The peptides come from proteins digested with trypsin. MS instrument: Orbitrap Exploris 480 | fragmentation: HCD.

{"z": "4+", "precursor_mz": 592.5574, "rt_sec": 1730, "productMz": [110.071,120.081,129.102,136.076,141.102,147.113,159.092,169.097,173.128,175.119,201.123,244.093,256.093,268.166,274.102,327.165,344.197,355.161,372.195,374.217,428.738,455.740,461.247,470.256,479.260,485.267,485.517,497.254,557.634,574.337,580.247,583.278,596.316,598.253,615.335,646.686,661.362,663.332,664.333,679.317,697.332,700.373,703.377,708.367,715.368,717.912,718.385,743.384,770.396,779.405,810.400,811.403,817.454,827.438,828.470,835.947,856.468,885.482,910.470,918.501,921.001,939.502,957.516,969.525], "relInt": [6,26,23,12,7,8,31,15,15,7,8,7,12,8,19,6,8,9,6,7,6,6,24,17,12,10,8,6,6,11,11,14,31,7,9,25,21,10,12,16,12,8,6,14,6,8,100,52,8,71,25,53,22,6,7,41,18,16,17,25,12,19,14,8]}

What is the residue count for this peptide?
20 residues in total.

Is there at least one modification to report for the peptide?
No, none to report.

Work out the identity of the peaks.
129.10 y1-H2O, 136.08 imm. Y, 147.11 y1, 159.09 imm. W, 244.09 b2, 268.17 internal PAV, 461.25 y7-NH3++, 485.27 y17++++, 485.52 y17++++ isotope, 557.63 y14+++, 580.25 b5-H2O, 615.34 y9++, 646.69 y17+++, 664.33 y10-NH3++, 679.32 b6-H2O, 697.33 b6, 708.37 y11++, 770.40 y13-H2O++, 779.41 y13++, 827.44 y14-NH3++, 835.95 y14++, 885.48 y15++, 921.00 y16++, 969.53 y17++

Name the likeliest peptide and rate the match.
QDWPAVIAAADKYRENKTYK [99%]
Likely interfering peptide: NREPVFITVGSLSAQR [z=3] - 175.12 y1, 374.22 y3, 596.32 b5, 661.36 y6, 718.39 y7, 743.38 b6, 817.45 y8, 856.47 b7, 918.50 y9, 957.52 b8